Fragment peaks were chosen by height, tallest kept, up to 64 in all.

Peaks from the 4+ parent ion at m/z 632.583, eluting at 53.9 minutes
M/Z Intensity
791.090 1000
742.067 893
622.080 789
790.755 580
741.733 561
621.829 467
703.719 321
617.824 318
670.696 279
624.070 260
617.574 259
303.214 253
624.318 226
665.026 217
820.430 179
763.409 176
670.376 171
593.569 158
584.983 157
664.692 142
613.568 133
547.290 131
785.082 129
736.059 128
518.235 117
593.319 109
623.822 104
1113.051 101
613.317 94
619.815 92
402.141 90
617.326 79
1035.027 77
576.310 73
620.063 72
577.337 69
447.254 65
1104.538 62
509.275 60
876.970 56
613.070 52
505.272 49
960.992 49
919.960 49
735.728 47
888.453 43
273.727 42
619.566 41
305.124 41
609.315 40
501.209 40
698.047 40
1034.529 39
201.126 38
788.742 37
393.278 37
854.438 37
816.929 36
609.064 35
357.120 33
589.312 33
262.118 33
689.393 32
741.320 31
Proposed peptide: (carb)-NFNVEKINGEWHTIILASDKR
Match probability: 25%
Runners-up: something else (75%)
Observed mass: 2526.303 Da
Marked peaks: y20+++ isotope (791.090), y19+++ isotope (742.067), y20+++ (790.755), y19+++ (741.733), y18+++ (703.719), y17+++ (670.696), y2+ (303.214), y14++ (820.430), y13++ (763.409), y11++ (670.376), y20++++ isotope (593.569), y15+++ (584.983), y14+++ (547.290), b4+ (518.235), y20++++ (593.319), b19++ (1113.051), b3-NH3+ (402.141), y5+ (576.310), y10++ (577.337), y11+++ (447.254), b19-NH3++ (1104.538), y13+++ (509.275), y15++ (876.970), y4+ (505.272), b15++ (919.960), b7+ (888.453), b2+ (305.124), b4-NH3+ (501.209), y6+ (689.393)

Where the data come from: The sample under study is from Mus musculus. Digested with trypsin. Mass spectrometer: LTQ Orbitrap. Fragmentation method: CID.